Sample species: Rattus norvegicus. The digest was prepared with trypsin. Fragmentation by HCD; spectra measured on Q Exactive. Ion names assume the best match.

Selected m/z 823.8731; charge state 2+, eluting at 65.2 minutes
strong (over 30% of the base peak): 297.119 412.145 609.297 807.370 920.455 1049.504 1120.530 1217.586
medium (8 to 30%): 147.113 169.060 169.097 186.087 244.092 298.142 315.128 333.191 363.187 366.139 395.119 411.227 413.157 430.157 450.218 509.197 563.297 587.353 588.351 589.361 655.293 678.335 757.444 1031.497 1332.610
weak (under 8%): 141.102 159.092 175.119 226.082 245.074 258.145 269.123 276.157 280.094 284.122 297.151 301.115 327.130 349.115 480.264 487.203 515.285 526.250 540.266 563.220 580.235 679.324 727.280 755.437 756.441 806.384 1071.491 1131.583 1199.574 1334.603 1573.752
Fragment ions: 147.113 y1, 276.157 y2, 363.187 y3, 450.218 y4, 563.297 y5, 678.335 y6, 807.370 y7, 920.455 y8, 1049.504 y9, 1120.530 y10, 1217.586 y11, 609.297 y11++, 1332.610 y12, 315.128 b3, 430.157 b4, 727.280 b7, 258.145 y2-H2O, 1031.497 y9-H2O, 1199.574 y11-H2O, 169.060 b2-H2O, 297.119 b3-H2O, 412.145 b4-H2O, 509.197 b5-H2O, 580.235 b6-H2O, 141.102 internal PA-CO, 169.097 internal PA, 186.087 internal GQ, 244.092 internal QD, 245.074 internal ED, 284.122 internal DPA, 298.142 internal PAE, 301.115 internal GQD, 487.203 internal EIED, 540.266 internal PAEIE, 655.293 internal PAEIED
Call: EGQDPAEIEDLSSEK
Estimated probability: 0.99
Theoretical neutral mass: 1645.7319 Da
Cleavages seen: 12 of 14
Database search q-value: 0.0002